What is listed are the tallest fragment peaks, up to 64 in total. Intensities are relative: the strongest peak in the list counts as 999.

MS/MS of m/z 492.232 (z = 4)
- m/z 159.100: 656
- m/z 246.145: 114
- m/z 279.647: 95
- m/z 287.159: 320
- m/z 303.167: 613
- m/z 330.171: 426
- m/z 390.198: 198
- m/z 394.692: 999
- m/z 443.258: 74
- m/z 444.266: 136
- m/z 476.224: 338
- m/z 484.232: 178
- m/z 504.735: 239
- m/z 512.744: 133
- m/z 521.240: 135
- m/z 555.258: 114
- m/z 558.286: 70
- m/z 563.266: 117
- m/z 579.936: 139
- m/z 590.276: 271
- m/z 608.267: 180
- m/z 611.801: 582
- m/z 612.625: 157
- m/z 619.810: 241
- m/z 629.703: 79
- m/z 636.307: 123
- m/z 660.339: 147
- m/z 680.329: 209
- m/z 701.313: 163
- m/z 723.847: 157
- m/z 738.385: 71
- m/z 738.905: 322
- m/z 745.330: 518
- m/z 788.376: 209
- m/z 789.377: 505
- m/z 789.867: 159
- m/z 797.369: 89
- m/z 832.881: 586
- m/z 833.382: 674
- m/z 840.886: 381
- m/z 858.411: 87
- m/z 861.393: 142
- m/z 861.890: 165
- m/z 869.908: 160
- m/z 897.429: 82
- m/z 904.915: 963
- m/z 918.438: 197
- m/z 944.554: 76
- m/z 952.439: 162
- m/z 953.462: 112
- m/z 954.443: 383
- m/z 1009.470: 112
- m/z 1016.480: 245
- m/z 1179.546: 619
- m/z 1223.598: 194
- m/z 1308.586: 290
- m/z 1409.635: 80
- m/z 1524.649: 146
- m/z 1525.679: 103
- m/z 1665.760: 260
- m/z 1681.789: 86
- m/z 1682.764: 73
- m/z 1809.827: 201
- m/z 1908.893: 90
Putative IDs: {"DLGSMSHLTGYETDRQR": "99%"}
Calculated mass: 1964.9010 Da
Bonds covered: 15 of 16
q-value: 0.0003
Protein: Ubiquinone biosynthesis monooxygenase COQ6, mitochondrial (Coq6, Q8R1S0)
Observed mass: 1964.899 Da
Residues whose order the peaks leave open: D1-L2
Fragment assignments:
| m/z | ion |
|---|---|
| 159.10 | z1 |
| 246.15 | c2 |
| 279.65 | z4(2+) |
| 287.16 | z2 |
| 303.17 | c3 |
| 330.17 | z5(2+) |
| 390.20 | c4 |
| 394.69 | z6(2+) |
| 443.26 | z3 |
| 444.27 | z3+H |
| 476.22 | z7(2+) |
| 504.74 | z8(2+) |
| 521.24 | c5 |
| 555.26 | z9(2+) |
| 558.29 | z4 |
| 590.28 | c11(2+) |
| 608.27 | c6 |
| 611.80 | z10(2+) |
| 660.34 | z5+H |
| 680.33 | z11(2+) |
| 723.85 | z12(2+) |
| 745.33 | c7 |
| 788.38 | z6 |
| 832.88 | z14(2+) |
| 833.38 | z14(2+) isotope |
| 840.89 | c15(2+) |
| 858.41 | c8 |
| 861.39 | z15(2+) |
| 861.89 | z15(2+) isotope |
| 904.92 | c16(2+) |
| 1009.47 | z8+H |
| 1016.48 | c10 |
| 1179.55 | c11 |
| 1223.60 | z10+H |
| 1308.59 | c12 |
| 1409.64 | c13 |
| 1524.65 | c14 |
| 1665.76 | z14+H |

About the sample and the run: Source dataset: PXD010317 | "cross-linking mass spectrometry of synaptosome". Species of origin: Mus musculus. Recorded for this sample: run type: fraction series; strain: C57BL/6; material: hippocampus; extract: synaptosome fraction; treatment: DSSO cross-linking; fraction: SCX fraction 17. Proteins were subjected to digestion with trypsin. Mass spectrometer LTQ Orbitrap Elite, fragmentation ETD.